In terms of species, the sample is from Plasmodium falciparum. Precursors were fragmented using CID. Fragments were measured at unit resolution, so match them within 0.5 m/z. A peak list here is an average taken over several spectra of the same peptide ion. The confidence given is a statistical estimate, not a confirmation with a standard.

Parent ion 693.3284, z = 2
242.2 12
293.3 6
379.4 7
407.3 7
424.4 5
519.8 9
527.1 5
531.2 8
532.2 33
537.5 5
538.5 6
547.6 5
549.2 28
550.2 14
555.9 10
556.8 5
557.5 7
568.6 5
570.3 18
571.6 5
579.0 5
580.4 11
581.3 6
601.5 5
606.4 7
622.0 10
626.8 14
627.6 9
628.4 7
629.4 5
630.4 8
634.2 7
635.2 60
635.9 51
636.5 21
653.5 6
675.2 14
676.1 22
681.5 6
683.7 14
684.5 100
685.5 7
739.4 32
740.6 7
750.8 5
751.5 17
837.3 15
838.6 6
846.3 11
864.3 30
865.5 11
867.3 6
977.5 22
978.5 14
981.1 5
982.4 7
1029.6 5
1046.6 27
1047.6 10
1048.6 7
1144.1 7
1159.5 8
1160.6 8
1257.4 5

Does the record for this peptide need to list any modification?
Yes, this peptide carries phosphorylation on S3 and carbamidomethylation on C10.

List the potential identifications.
KLS(ph)ILSDQNC(cam)K (prob. 99%)

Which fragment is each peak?
549.2 → y4
751.5 → y6
864.3 → y7
977.5 → y8
1257.4 → y10
242.2 → b2
635.2 → b5
837.3 → b7
531.2 → y4-H2O
532.2 → y4-NH3
846.3 → y7-H2O
1046.6 → y9-H3PO4
1159.5 → y10-H3PO4
580.4 → y10-H3PO4++
424.4 → b4-H3PO4
537.5 → b5-H3PO4
739.4 → b7-H3PO4
867.3 → b8-H3PO4
684.5 → prec-H2O++
740.6 → b7-H3PO4 isotope
865.5 → y7 isotope
978.5 → y8 isotope
1047.6 → y9-H3PO4 isotope

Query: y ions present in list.
y4, y6, y7, y8 and y10.

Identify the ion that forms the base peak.
mz=684.5; ion=prec-H2O++; description=the whole peptide after loss of water

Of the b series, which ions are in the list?
b2, b5 and b7.

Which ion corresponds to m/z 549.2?
The signal at m/z 549.2 corresponds to y4, namely the last 4 residues (QNCK), charge 1+.